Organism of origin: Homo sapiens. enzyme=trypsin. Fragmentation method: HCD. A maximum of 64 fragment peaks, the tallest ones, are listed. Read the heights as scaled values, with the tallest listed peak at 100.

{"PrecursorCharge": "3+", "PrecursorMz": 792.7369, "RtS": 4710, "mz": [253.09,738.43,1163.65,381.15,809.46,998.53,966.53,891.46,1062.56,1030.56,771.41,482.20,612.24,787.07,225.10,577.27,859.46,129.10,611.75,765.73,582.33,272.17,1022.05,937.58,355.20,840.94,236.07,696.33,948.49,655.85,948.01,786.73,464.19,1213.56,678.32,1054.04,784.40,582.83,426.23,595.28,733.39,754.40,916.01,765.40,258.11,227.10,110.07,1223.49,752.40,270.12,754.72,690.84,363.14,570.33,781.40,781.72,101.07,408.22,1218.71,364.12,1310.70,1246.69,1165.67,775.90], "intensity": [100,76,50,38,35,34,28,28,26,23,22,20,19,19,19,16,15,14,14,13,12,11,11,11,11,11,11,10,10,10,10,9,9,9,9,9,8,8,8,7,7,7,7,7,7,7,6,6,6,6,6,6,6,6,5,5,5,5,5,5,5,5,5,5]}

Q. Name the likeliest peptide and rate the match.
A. DHQTITIQEM[Oxidation]PEKAPAGQLPR
Probability correct: 99%

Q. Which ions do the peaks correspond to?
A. 101.07 immonium Q, 110.07 immonium H, 225.10 a2+, 227.10 internal PE, 253.09 b2+, 258.11 internal QE, 272.17 y2+, 355.20 internal PEK, 363.14 b3-H2O+, 364.12 b3-NH3+, 381.15 b3+, 426.23 internal PEKA, 464.19 b4-H2O+, 482.20 b4+, 577.27 b5-H2O+, 582.33 y11++, 595.28 b5+, 655.85 y12++, 678.32 b6-H2O+, 696.33 b6+, 738.43 y7+, 752.40 y14-CH4SO++, 754.40 y20+++, 771.41 parent-CH4SO+++, 784.40 y14++, 786.73 parent-H2O+++, 787.07 parent-NH3+++, 809.46 y8+, 840.94 y15++, 859.46 y16-CH4SO++, 891.46 y16++, 916.01 y17-CH4SO++, 948.01 y17++, 966.53 y18-CH4SO++, 998.53 y18++, 1030.56 y19-CH4SO++, 1054.04 y19-NH3++, 1062.56 y19++, 1163.65 y11+, 1213.56 b10+, 1246.69 y12-CH4SO+, 1310.70 y12+